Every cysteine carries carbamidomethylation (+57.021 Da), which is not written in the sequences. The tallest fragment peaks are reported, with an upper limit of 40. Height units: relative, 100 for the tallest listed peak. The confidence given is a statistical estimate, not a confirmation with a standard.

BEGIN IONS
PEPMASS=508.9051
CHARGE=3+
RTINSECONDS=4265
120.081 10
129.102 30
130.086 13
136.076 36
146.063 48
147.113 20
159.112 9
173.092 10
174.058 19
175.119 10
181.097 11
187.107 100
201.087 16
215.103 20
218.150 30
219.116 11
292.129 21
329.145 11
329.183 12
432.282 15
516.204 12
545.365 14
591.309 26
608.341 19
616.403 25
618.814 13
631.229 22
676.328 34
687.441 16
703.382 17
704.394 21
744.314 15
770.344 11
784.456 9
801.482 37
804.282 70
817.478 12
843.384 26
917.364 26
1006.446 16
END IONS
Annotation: y1-H2O 129.102 | y1-NH3 130.086 | Imm-Y 136.076 | a1 146.063 | y1 147.113 | b1 174.058 | y2 218.150 | internal YQ 292.129 | y3-NH3 329.183 | internal DDRE 516.204 | y5-NH3 591.309 | y5 608.341 | y10++ 618.814 | y11++ 676.328 | y6-NH3 704.394 | b6 804.282 | b7 917.364
Sequences that fit:
* [+42.0106]-MDDREDLVYQAK (99%)
Elemental formula: C64H101N17O24S
Theoretical neutral mass: 1523.6926 Da
Precursor mass error: +0.6 ppm
Explained intensity: 50%
Cleavages seen: 6 of 11
Neutral mass: 1523.693 Da
Order not shown by the fragments: D3-D6, V8-Q10

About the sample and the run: Biological source: Mus musculus. The sample: material: whole brain; genotype: microglia-specific Grb2 knockout (Cx3cr1-Cre Grb2 fl/fl); health: hydrocephalus. Protein cleavage by trypsin. Fragment spectra were generated by HCD and measured on Q Exactive Plus.